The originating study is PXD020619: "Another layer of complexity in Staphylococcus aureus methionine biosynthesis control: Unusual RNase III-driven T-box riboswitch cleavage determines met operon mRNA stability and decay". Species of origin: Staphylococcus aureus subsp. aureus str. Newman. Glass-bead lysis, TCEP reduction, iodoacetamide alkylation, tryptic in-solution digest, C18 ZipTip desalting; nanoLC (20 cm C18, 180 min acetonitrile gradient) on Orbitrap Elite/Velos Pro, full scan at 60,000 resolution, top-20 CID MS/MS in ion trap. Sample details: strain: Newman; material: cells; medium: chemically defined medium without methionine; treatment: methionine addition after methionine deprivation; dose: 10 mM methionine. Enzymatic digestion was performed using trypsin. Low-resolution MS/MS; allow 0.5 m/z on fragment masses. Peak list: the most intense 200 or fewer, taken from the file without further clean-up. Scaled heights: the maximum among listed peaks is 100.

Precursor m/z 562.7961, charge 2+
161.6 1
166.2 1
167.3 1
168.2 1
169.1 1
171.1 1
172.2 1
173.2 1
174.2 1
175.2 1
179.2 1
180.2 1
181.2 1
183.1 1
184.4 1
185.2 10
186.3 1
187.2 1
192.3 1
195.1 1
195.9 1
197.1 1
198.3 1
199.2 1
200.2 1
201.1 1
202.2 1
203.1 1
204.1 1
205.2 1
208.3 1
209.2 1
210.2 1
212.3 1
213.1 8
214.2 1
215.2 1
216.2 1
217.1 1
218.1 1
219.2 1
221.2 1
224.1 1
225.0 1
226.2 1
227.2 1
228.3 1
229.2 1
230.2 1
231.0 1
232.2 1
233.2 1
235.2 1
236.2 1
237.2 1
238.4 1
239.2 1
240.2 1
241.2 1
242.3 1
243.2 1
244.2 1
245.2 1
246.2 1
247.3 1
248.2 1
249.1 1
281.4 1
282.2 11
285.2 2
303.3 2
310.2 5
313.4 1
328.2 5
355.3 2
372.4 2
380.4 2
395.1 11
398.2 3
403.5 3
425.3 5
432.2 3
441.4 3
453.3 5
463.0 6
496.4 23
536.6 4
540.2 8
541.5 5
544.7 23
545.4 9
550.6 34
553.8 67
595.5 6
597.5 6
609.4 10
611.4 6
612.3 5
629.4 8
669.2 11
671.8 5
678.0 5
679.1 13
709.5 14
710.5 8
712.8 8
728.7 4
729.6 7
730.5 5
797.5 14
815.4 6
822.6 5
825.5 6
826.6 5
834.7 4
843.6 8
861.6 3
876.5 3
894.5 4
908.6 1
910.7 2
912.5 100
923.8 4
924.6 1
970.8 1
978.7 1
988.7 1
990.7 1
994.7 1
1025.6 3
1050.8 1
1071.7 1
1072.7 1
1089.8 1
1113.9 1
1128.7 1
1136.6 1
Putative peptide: VIDSTLADYK (99%)
Modified residues: none
Error: +1.4 ppm
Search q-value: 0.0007
Taxon: Staphylococcus aureus
Precursor neutral mass: 1123.578 Da
Assignments:
  912.5 y8
  553.8 p-H2O 2+
  496.4 y4
  797.5 y7
  185.2 a2
  609.4 y5
  710.5 y6
  213.1 b2
  629.4 b6
  815.4 b8
  611.4 b6-H2O
  425.3 y3
  328.2 b3
  894.5 y8-H2O
  1025.6 y9
  398.2 b4-NH3